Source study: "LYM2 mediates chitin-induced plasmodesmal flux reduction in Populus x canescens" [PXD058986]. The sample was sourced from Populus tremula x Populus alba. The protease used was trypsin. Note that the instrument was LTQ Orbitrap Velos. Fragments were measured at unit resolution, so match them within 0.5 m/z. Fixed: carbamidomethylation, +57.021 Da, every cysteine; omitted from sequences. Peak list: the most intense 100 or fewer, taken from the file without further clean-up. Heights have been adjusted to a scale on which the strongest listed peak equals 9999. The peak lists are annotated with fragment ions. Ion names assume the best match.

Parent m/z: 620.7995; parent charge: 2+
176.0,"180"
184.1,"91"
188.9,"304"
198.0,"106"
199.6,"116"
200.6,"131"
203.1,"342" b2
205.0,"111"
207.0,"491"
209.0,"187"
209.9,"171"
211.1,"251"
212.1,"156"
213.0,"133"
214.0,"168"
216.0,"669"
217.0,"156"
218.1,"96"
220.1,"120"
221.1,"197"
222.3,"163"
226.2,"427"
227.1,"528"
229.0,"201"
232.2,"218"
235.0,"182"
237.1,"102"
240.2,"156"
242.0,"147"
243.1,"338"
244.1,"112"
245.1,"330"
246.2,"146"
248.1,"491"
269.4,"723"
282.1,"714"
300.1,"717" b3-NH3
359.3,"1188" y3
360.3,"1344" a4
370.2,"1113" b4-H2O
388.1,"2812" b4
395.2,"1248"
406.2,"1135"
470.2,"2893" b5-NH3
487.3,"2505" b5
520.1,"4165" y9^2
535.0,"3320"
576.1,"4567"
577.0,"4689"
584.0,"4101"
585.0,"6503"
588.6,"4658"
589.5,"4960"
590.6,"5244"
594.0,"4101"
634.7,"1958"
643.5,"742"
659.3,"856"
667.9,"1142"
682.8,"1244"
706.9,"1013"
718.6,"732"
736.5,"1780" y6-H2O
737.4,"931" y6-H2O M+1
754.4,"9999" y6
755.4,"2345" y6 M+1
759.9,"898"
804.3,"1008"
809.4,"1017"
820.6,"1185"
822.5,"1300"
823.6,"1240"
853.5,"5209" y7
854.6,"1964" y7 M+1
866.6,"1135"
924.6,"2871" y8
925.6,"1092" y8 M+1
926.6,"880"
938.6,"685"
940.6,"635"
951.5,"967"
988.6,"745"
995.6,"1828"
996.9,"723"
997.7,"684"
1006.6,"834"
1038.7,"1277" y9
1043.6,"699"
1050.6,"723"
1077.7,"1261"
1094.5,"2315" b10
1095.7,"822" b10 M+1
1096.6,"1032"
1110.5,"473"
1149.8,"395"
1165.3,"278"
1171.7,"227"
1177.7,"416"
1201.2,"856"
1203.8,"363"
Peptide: DSNAVM(+15.99)TM(+15.99)VIK
Reliability: 98%
PTMs: oxidation on M6 and oxidation on M8
Formula: C50H89N13O19S2
Theoretical neutral mass: 1239.5839 Da
Bond coverage: 6 of 10
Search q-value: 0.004
Neutral mass: 1239.584 Da
Residues whose order the peaks leave open: D1-S2, M6-M8, V9-I10